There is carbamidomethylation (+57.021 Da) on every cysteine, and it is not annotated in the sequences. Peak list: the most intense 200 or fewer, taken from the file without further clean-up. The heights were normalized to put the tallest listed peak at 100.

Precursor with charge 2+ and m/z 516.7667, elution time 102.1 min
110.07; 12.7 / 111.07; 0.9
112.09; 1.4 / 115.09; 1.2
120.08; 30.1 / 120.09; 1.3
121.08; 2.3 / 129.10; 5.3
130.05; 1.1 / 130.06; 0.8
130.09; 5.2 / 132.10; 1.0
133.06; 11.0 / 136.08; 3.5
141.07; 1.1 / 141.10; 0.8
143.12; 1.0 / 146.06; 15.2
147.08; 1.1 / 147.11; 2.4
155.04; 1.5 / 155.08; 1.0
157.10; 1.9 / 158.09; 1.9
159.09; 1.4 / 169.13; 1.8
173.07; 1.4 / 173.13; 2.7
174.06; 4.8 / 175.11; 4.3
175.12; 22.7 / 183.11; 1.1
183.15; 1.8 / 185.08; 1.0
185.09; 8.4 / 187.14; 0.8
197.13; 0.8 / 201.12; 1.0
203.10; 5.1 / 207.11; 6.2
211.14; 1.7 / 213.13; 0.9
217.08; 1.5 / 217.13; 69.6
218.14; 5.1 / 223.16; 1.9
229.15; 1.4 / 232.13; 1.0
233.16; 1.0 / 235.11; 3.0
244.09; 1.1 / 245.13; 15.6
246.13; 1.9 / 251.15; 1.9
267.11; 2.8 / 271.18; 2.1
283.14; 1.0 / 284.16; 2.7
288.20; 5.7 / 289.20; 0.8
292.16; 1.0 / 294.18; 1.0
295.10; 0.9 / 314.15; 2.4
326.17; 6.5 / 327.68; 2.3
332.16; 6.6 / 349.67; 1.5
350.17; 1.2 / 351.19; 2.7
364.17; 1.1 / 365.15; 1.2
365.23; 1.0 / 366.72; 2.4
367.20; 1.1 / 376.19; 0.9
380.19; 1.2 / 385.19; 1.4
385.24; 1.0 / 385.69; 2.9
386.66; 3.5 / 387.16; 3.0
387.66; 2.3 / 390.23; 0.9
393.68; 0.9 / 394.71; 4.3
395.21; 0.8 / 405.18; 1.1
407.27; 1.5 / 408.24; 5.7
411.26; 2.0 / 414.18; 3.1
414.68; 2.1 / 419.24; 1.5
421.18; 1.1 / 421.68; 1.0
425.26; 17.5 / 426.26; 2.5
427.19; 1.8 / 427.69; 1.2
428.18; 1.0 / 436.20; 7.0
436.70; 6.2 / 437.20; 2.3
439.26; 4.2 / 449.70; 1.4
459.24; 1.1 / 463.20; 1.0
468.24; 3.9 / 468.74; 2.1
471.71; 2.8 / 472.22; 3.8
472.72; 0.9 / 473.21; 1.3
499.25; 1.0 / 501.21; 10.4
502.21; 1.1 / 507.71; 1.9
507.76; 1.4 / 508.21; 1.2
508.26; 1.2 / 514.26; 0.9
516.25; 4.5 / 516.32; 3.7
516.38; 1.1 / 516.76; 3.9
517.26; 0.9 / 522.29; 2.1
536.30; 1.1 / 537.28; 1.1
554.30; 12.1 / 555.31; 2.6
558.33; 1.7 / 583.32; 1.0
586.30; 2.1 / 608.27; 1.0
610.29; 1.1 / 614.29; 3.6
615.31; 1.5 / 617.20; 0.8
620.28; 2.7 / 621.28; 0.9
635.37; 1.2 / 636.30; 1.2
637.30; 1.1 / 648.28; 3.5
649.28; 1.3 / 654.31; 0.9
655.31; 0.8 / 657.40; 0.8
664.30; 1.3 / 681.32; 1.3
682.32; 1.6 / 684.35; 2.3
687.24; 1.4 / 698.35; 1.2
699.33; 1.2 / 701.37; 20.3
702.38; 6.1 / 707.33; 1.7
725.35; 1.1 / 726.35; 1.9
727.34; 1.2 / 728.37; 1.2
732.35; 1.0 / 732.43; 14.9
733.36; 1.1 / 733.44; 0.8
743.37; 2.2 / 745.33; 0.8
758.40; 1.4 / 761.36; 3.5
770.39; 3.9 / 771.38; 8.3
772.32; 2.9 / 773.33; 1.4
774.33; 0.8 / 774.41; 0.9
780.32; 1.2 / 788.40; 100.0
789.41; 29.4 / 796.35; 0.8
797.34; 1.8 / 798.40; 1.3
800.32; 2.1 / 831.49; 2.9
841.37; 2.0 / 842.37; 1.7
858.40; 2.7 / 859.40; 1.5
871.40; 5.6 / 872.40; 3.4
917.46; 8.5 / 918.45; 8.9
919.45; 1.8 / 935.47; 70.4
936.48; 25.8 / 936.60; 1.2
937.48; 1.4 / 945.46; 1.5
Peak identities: y1 at 175.12, y2 at 288.20, y3 at 425.26, y4 at 554.30, y5 at 701.37, y5(2+) at 351.19, y6 at 788.40, y6(2+) at 394.71, y7 at 935.47, y7(2+) at 468.24, b2 at 245.13, b3 at 332.16, b5 at 608.27, b6 at 745.33, y1-NH3 at 158.09, y2-NH3 at 271.18, y3-NH3 at 408.24, y4-H2O at 536.30, y4-NH3 at 537.28, y5-NH3 at 684.35, y6-H2O at 770.39, y6-NH3 at 771.38, y7-H2O at 917.46, y7-NH3 at 918.45, y7-H2O(2+) at 459.24, b3-H2O at 314.15, a2 at 217.13, p-H2O(2+) at 507.76, p(2+) at 516.76, int(FS-CO) at 207.11, int(HI-CO) at 223.16, int(FS) at 235.11, int(HI) at 251.15, int(EH) at 267.11, int(EHI) at 380.19, int(SFEH) at 501.21, imm(H) at 110.07, imm(R-NH3) at 112.09, imm(F) at 120.08, imm(H) 13C at 111.07, imm(F) 13C at 121.08, a2 13C at 218.14, b2 13C at 246.13, y2 13C at 289.20, y6(2+) 13C at 395.21, y3 13C at 426.26, y7(2+) 13C at 468.74, int(SFEH) 13C at 502.21, p-H2O(2+) 13C at 508.26, y4 13C at 555.31, y5 13C at 702.38, y6 13C at 789.41, y7-NH3 13C at 919.45, y7 13C at 936.48, y7 13C2 at 937.48
Top hit: PFSFEHIR
Estimated confidence: 0.99
PTMs: none | Calculated mass: 1031.5189 Da | Precursor mass error: -0.0 ppm | Share of listed intensity explained: 64% | Backbone bonds with an ion: 7 of 7 | Protein match: V-type proton ATPase 116 kDa subunit a 1 (ATP6V0A1, Q29466) | Location: 825-832 | Species: Bos taurus | Specificity: one end was not made by the enzyme

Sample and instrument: Material from Bos taurus was analysed. Experimental condition: material: rod outer segment membranes. The proteins were cleaved with trypsin. Setup: Orbitrap Exploris 480, HCD.